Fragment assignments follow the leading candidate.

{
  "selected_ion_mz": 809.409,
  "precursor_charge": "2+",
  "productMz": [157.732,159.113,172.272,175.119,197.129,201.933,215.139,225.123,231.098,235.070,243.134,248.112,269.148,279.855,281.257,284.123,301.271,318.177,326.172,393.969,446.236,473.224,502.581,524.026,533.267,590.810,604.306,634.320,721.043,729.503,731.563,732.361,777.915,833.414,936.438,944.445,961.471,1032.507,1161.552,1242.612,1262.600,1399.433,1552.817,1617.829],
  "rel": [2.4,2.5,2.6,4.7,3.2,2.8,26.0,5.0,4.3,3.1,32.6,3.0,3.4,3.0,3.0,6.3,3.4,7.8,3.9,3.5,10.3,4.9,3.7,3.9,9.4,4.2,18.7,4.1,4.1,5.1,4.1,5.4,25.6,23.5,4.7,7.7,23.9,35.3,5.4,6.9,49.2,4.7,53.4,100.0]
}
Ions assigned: 318.177 y3 +GNK, 446.236 y5 +GA, 533.267 y6 +S, 604.306 y7 +A, 732.361 y8 +Q, 833.414 y9 +T, 961.471 y10 +Q, 1032.507 y11 +A, 1161.552 y12 +E, 1262.600 y13 +T, 243.134 b2 +EL, 944.445 y10-NH3, 225.123 b2-H2O, 215.139 a2, 231.098 int(TE)
Proposed sequence: ELITEAQTQASGAGNK
ID confidence: confident
Molecular formula: C66H112N20O27; Calculated monoisotopic mass: 1616.8006 Da; Cleavages seen: 11 of 15; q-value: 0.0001; Species: Mus musculus; Neutral mass: 1616.803 Da; Stretches of unproven order: E1-L2, G12-A13, G14-K16

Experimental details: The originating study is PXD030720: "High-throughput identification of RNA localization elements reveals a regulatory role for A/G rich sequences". Source species: Mus musculus. Sample conditions: material: RNA pull-down eluate from differentiated neuronal cell lysate; extract: desthiobiotinylated RNA affinity purification. The digestion used trypsin. The mass spectrometer was Q Exactive HF. The peak lists were processed by MaxQuant, which moves fragments of known charge to their 1+ m/z.